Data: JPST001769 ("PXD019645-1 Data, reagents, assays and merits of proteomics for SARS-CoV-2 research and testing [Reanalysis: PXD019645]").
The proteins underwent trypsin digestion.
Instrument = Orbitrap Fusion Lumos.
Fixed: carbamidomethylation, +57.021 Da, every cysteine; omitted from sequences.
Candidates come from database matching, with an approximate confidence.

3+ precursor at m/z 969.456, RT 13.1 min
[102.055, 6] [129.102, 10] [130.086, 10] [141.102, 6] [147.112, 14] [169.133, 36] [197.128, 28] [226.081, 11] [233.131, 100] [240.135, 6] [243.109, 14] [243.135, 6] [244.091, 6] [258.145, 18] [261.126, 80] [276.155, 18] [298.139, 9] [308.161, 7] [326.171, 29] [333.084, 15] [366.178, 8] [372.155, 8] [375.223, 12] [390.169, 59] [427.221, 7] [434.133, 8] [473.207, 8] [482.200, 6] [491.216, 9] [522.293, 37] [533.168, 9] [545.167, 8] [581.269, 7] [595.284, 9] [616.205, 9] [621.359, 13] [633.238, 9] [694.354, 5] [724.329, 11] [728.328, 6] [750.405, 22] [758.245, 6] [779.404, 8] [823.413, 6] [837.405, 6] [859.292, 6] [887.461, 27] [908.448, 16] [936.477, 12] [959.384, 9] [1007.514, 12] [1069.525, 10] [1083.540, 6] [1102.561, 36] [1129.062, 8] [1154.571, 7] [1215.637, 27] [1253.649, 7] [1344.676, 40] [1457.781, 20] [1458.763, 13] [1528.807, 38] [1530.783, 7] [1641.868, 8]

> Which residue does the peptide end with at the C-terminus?
Lysine (K).

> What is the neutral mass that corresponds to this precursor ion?
By the relation M = (m/z − 1.00728) × 3, M is 2905.346 Da.

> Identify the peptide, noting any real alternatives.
{"M(+15.99)LETCGDAENQLALELSQHEVFVEK": 0.99}

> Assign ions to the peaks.
102.055 E immonium, 129.102 y1-H2O, 130.086 y1-NH3, 147.112 y1, 197.128 b2-CH4SO, 226.081 internal EN-H2O, 233.131 a2, 243.109 internal NQ, 243.135 internal LE, 244.091 internal EN, 258.145 y2-H2O, 261.126 b2, 276.155 y2, 326.171 b3-CH4SO, 333.084 internal CGD, 366.178 internal HEV, 372.155 b3-H2O, 375.223 y3, 390.169 b3, 427.221 b4-CH4SO, 434.133 internal TCGD, 473.207 b4-H2O, 482.200 internal SQHE, 491.216 b4, 522.293 y4, 621.359 y5, 633.238 b5-H2O, 750.405 y6, 887.461 y7, 1102.561 y9, 1215.637 y10, 1344.676 y11, 1528.807 y13, 1641.868 y14

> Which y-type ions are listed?
y1, y2, y3, y4, y5, y6, y7, y9, y10, y11, y13 and y14.